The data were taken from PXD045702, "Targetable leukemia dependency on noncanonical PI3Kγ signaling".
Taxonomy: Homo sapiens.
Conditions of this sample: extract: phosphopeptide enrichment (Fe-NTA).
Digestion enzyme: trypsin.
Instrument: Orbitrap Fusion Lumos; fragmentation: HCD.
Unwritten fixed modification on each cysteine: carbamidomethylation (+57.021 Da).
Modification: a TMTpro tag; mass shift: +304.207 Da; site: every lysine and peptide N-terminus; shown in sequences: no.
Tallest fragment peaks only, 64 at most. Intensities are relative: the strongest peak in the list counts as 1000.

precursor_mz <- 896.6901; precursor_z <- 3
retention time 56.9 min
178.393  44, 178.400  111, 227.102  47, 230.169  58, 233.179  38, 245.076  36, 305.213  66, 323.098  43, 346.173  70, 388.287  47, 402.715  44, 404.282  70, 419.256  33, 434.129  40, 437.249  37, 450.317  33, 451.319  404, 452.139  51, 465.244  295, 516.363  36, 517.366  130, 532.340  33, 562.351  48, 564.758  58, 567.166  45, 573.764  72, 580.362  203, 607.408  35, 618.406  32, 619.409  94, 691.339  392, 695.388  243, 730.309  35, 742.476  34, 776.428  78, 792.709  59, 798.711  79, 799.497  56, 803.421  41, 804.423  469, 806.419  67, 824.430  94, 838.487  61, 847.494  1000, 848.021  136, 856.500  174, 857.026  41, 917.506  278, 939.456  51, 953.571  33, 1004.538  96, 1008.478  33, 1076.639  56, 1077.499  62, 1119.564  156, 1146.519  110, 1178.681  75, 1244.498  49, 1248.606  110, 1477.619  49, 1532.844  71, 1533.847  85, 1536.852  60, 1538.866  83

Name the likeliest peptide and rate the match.
CPEILSDES[Phospho]S[Phospho]S[Phospho]DEDEK (99%)

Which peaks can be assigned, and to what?
  227.102 internal-PE
  245.076 internal-DE
  305.213 tag ion
  437.249 a(1)
  451.319 y(1)
  465.244 b(1)
  562.351 y(2)-H2O
  580.362 y(2)
  691.339 b(3)
  695.388 y(3)
  776.428 a(4)
  804.423 b(4)
  806.419 y(4)-H2O
  824.430 y(4)
  917.506 b(5)
  939.456 y(5)
  1004.538 b(6)
  1008.478 y(6)-H3PO4
  1119.564 b(7)
  1248.606 b(8)

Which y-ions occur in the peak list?
y1, y2, y3, y4 and y5.